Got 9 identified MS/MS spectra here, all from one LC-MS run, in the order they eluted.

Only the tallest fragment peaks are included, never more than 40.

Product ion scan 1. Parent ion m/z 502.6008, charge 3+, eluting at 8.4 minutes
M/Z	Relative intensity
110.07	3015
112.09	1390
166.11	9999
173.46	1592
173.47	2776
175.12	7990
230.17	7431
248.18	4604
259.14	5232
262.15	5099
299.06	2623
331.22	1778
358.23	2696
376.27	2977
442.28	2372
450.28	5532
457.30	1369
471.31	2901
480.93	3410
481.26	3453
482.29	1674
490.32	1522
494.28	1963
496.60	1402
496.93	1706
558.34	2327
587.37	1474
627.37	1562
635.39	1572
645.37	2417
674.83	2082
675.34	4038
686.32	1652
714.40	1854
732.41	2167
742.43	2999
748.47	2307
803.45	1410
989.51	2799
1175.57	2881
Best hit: (tmt)-AGLSSSAADADRR
Assignment confidence: 99%
Molecular formula: C57[13C]4H105N20[15N]O23
Calculated monoisotopic mass: 1504.7797 Da
Intensity explained: 51%
Organism: Chaetomium thermophilum
Order not fixed by the main ion series: A1-G2, A8-D9, A10-D11
Interpreted peaks:
mz,ion
166.11,y2++
175.12,y1
230.17,tag ion
259.14,y4++
471.31,b3
1175.57,b11
989.51,b9
358.23,b2
645.37,b5
558.34,b4
732.41,b6
714.40,b6-H2O
331.22,y2
496.93,prec-H2O+++ isotope
686.32,y6-NH3
627.37,b5-H2O
803.45,b7
496.60,prec-H2O+++
112.09,Imm-R-NH3

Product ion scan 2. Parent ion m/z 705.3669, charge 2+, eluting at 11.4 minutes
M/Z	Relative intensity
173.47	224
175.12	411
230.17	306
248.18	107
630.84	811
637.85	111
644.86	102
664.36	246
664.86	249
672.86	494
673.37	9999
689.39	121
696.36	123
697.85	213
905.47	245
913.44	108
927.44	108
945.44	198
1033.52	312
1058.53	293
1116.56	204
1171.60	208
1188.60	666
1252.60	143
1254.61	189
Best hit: (tmt)-M(ox)QSENSSLIR
Assignment confidence: 90%
Molecular formula: C54[13C]4H101N16[15N]O21S
Calculated monoisotopic mass: 1408.7183 Da
Intensity explained: 74%
Organism: Chaetomium thermophilum
Order not fixed by the main ion series: S3-E4, N5-I9
Interpreted peaks:
mz,ion
673.37,prec-CH4SO++
175.12,y1
1033.52,y9
230.17,tag ion
1058.53,b8-CH4SO
905.47,y8
945.44,b7-CH4SO
696.36,prec-H2O++
689.39,y6

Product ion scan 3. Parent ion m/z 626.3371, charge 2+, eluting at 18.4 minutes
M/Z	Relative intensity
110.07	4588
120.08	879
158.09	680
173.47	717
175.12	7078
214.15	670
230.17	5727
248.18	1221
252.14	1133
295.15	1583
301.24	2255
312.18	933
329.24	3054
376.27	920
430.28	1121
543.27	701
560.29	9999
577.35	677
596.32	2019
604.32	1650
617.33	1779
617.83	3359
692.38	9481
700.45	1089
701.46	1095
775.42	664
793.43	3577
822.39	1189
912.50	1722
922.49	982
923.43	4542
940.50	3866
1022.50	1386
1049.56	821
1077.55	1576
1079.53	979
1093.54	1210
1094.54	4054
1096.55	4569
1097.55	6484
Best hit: (tmt)-VTFDTFHR
Assignment confidence: 99%
Molecular formula: C55[13C]4H87N14[15N]O15
Calculated monoisotopic mass: 1250.6611 Da
Intensity explained: 71%
Organism: Chaetomium thermophilum
Order not fixed by the main ion series: none
Interpreted peaks:
mz,ion
560.29,y4
692.38,b4
175.12,y1
230.17,tag ion
110.07,Imm-H
923.43,y7
940.50,b6
793.43,b5
617.83,prec-NH3++
329.24,b1
301.24,a1
617.33,prec-H2O++
912.50,a6
295.15,y2-NH3
1077.55,b7
822.39,y6
430.28,b2
922.49,b6-H2O
312.18,y2
120.08,Imm-F
1049.56,a7
543.27,y4-NH3
158.09,y1-NH3
577.35,b3
775.42,b5-H2O

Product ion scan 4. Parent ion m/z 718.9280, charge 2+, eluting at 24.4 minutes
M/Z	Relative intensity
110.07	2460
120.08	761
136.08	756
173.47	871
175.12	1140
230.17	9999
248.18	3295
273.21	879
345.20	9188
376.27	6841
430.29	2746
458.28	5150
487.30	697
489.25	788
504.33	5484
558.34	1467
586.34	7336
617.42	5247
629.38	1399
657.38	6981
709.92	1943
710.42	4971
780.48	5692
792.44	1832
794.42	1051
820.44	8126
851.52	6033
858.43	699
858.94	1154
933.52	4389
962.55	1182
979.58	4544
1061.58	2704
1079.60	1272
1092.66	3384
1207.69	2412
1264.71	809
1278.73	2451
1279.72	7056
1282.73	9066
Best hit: (tmt)-DIQAYLQK(tmt)
Assignment confidence: 99%
Molecular formula: C60[13C]8H111N13[15N]2O18
Calculated monoisotopic mass: 1435.8441 Da
Intensity explained: 75%
Organism: Chaetomium thermophilum
Order not fixed by the main ion series: none
Interpreted peaks:
mz,ion
230.17,tag ion
345.20,b1
820.44,b5
586.34,b3
657.38,b4
376.27,y1
851.52,y5
780.48,y4
504.33,y2
617.42,y3
458.28,b2
710.42,prec-NH3++
979.58,y6
933.52,b6
1092.66,y7
430.29,a2
1061.58,b7
709.92,prec-H2O++
792.44,a5
558.34,a3
629.38,a4
962.55,y6-NH3
136.08,Imm-Y
487.30,y2-NH3

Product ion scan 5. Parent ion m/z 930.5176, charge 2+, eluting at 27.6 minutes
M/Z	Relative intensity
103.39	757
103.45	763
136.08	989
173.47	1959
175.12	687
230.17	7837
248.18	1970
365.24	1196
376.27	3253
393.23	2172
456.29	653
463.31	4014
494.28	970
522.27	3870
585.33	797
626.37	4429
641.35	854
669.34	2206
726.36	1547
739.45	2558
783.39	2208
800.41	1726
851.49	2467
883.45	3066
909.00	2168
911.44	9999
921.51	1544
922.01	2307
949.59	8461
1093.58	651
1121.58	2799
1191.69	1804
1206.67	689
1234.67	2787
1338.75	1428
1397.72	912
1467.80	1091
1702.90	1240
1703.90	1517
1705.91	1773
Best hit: (tmt)-YEFGGQPLLYSK(tmt)
Assignment confidence: 99%
Molecular formula: C83[13C]8H136N16[15N]2O23
Calculated monoisotopic mass: 1859.0235 Da
Intensity explained: 80%
Organism: Chaetomium thermophilum
Order not fixed by the main ion series: P7-L8
Interpreted peaks:
mz,ion
911.44,b6
949.59,y6
230.17,tag ion
626.37,y3
463.31,y2
522.27,b2
376.27,y1
883.45,a6
1121.58,b8
1234.67,b9
739.45,y4
922.01,prec-NH3++
783.39,b5
669.34,b3
393.23,b1
1191.69,y9
726.36,b4
921.51,prec-H2O++
1338.75,y10
365.24,a1
1467.80,y11
136.08,Imm-Y
494.28,a2
1397.72,b10
641.35,a3
1206.67,a9
1093.58,a8

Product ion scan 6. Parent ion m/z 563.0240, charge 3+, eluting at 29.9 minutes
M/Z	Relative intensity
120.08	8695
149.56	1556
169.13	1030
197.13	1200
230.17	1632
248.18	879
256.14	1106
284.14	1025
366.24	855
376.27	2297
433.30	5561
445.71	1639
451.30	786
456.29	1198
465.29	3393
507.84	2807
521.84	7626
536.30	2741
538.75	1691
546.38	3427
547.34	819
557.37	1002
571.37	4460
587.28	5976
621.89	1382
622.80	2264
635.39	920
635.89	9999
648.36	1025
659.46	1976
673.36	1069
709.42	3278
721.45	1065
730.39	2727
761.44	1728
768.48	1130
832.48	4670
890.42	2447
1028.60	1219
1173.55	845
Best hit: (tmt)-M(ox)IGTLAPVILGK(tmt)
Assignment confidence: 99%
Molecular formula: C72[13C]8H141N15[15N]2O19S
Calculated monoisotopic mass: 1686.0519 Da
Intensity explained: 24%
Organism: Chaetomium thermophilum
Order not fixed by the main ion series: M1-T4, P7-V8
Interpreted peaks:
mz,ion
433.30,y2
832.48,b6
546.38,y3
376.27,y1
659.46,y4
761.44,b5
230.17,tag ion
1028.60,b8
768.48,b6-CH4SO
648.36,b4
Another precursor seems to contribute: (tmt)-SGK(tmt)PTLVEFFAPWC(cam)GHC(cam)K(tmt) [z=5] - y2 536.30, y3 673.36, y4 730.39, y5 890.42, y7 1173.55

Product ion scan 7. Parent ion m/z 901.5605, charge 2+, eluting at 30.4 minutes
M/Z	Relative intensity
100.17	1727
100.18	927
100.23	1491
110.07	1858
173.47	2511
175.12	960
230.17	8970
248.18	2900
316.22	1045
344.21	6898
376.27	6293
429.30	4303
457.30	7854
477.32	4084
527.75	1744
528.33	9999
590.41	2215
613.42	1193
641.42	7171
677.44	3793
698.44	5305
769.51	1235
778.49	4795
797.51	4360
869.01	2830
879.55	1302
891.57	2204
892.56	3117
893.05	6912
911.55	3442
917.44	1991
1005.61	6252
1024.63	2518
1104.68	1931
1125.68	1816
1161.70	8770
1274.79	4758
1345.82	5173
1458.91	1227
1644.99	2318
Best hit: (tmt)-NIALGVNLTSLTK(tmt)
Assignment confidence: 99%
Molecular formula: C75[13C]8H146N18[15N]2O23
Calculated monoisotopic mass: 1801.1079 Da
Intensity explained: 85%
Organism: Chaetomium thermophilum
Order not fixed by the main ion series: none
Interpreted peaks:
mz,ion
528.33,b3
230.17,tag ion
1161.70,y9
457.30,b2
641.42,b4
893.05,prec-NH3++
344.21,b1
376.27,y1
1005.61,y7
698.44,b5
1345.82,y11
778.49,y5
1274.79,y10
797.51,b6
429.30,a2
477.32,y2
677.44,y4
911.55,b7
892.56,prec-H2O++
1024.63,b8
590.41,y3
891.57,y6
1104.68,y8
1125.68,b9
769.51,a6
1458.91,y12
613.42,a4
316.22,a1

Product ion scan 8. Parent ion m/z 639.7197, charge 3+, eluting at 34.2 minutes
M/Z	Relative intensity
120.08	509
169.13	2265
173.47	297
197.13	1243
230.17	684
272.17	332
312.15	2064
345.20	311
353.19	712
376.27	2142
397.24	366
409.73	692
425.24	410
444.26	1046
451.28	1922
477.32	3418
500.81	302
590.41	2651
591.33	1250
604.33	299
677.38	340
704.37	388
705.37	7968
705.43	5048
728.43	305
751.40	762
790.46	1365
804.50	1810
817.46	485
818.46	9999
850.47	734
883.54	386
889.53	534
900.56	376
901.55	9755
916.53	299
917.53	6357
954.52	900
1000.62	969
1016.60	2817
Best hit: (tmt)-DVFNLVVPVDLTK(tmt)
Assignment confidence: 99%
Molecular formula: C84[13C]8H151N17[15N]2O24
Calculated monoisotopic mass: 1916.1388 Da
Intensity explained: 91%
Organism: Chaetomium thermophilum
Order not fixed by the main ion series: none
Interpreted peaks:
mz,ion
818.46,b5
901.55,y6
705.37,b4
917.53,b6
705.43,y4
477.32,y2
1016.60,b7
590.41,y3
169.13,int. VP-CO
376.27,y1
312.15,int. PVD
451.28,y6++
804.50,y5
790.46,a5
591.33,b3
197.13,int. VP
444.26,b2
1000.62,y7
230.17,tag ion
889.53,a6
120.08,Imm-F
425.24,int. PVDL
883.54,y6-H2O
677.38,a4
345.20,b1
500.81,y7++

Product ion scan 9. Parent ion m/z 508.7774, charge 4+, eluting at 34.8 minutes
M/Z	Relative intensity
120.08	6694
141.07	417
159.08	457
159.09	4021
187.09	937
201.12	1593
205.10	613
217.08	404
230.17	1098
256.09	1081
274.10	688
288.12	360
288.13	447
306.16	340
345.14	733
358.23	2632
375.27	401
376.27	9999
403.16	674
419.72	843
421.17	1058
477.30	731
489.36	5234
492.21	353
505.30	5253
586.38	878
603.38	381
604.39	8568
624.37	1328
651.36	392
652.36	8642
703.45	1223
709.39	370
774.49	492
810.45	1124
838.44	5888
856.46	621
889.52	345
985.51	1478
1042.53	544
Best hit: (tmt)-QFFWFGTDAVDLK(tmt)
Assignment confidence: 99%
Molecular formula: C93[13C]8H144N18[15N]2O24
Calculated monoisotopic mass: 2031.0871 Da
Intensity explained: 91%
Organism: Chaetomium thermophilum
Order not fixed by the main ion series: none
Interpreted peaks:
mz,ion
376.27,y1
652.36,b3
604.39,y3
120.08,Imm-F
838.44,b4
505.30,b2
489.36,y2
159.09,Imm-W
358.23,b1
985.51,b5
624.37,a3
703.45,y4
810.45,a4
230.17,tag ion
256.09,int. GTD-H2O
421.17,int. FGTD
586.38,y3-H2O
345.14,int. GTDA
477.30,a2
274.10,int. GTD
205.10,int. FG
1042.53,b6
774.49,y5
159.08,int. GT
141.07,int. GT-H2O
217.08,int. TD
288.12,int. TDA
889.52,y6

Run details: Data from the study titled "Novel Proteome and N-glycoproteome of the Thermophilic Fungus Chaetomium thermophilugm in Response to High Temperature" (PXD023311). The biological material was derived from Thermochaetoides thermophila. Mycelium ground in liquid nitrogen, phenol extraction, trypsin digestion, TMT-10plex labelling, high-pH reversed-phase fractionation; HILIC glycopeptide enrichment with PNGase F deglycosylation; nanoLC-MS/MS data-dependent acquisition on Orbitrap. Experimental condition: strain: CGMCC 3.17990; material: mycelium; medium: CCM medium; time: 3 days growth; temperature: 30, 50 and 55 °C mixed in one TMT set; fraction: 14. Digestion enzyme: trypsin. Recorded with HCD fragmentation (instrument: Q Exactive Plus).